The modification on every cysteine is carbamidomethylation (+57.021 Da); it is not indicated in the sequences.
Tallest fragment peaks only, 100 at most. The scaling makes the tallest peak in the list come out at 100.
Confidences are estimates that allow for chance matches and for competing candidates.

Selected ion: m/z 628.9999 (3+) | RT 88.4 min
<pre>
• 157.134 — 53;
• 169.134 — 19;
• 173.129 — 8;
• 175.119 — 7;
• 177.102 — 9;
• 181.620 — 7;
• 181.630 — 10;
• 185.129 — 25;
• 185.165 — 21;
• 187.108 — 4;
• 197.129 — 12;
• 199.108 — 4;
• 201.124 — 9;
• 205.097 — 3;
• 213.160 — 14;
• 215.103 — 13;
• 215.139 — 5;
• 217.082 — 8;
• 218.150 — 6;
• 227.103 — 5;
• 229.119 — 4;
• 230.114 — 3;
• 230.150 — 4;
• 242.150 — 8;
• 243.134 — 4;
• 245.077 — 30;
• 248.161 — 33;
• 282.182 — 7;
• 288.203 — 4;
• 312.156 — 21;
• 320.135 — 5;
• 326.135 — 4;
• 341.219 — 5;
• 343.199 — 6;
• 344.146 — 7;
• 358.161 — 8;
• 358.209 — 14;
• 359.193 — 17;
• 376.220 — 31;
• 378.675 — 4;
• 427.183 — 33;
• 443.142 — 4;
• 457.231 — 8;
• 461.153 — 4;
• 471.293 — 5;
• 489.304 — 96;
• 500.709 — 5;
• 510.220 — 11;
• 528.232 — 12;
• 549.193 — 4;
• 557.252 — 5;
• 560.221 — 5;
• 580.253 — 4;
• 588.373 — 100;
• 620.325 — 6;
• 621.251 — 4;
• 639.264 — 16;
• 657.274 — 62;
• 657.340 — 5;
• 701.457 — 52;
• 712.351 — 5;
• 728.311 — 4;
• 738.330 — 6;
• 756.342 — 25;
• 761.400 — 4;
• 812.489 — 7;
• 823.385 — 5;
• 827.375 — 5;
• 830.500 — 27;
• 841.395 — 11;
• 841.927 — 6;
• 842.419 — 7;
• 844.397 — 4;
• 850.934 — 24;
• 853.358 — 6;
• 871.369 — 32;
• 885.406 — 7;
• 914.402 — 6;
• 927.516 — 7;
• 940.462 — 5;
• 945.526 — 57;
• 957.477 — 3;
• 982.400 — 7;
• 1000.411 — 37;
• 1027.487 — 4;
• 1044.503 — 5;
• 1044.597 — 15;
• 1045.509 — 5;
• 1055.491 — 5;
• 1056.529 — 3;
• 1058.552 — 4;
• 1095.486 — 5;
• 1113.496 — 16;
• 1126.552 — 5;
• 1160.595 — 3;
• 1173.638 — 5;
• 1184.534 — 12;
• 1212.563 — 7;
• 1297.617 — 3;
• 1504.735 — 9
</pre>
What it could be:
- ALPVDDTEVDELVLQTK, probability 0.99
Modified residues: none
Calculated mass: 1883.9728 Da
Share of listed intensity explained: 74%
Bonds covered: 12 of 16
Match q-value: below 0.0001
Measured neutral mass: 1883.978 Da
Residues whose order the peaks leave open: A1-L2, D5-T7, T16-K17
Annotated peaks:
mz,ion
248.161,y2 +TK
376.220,y3 +Q
489.304,y4 +L
588.373,y5 +V
701.457,y6 +L
830.500,y7 +E
945.526,y8 +D
1044.597,y9 +V
1173.638,y10 +E
1504.735,y13 +DDT
850.934,y15 2+ +PV
185.129,b2 +AL
282.182,b3 +P
712.351,b7
841.395,b8 +E
940.462,b9 +V
1055.491,b10 +D
1184.534,b11 +E
1297.617,b12 +L
230.150,y2-H2O
358.209,y3-H2O
359.193,y3-NH3
471.293,y4-H2O
812.489,y7-H2O
927.516,y8-H2O
841.927,y15-H2O 2+
842.419,y15-NH3 2+
823.385,b8-H2O
157.134,a2
169.134,PV-CO internal
185.165,LV-CO internal
187.108,VD-CO internal
197.129,PV internal
201.124,EV-CO internal
213.160,LV internal
215.103,VD internal
215.139,EL-CO internal
217.082,DT internal
229.119,EV internal
230.114,QT internal
242.150,LQ internal
243.134,EL internal
245.077,DE internal
312.156,PVD internal
326.135,EVD-H2O internal
341.219,VLQ internal
343.199,LQT internal
344.146,EVD internal
358.161,DEL internal
427.183,PVDD internal
457.231,VDEL internal
461.153,DDTE internal
528.232,PVDDT internal
657.274,PVDDTE internal

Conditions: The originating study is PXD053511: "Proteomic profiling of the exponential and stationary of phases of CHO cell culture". Organism of origin: Cricetulus griseus. Sample conditions: strain: CHO-K1GS (non-antibody producing); material: cell pellet; medium: CD FortiCHO with 4 mM L-glutamine; treatment: cycloheximide before harvest; dose: 100 µg/ml for 5 min; time: 96 h (exponential phase). Digestion protease: trypsin. How were the spectra acquired? On Orbitrap Eclipse, using HCD.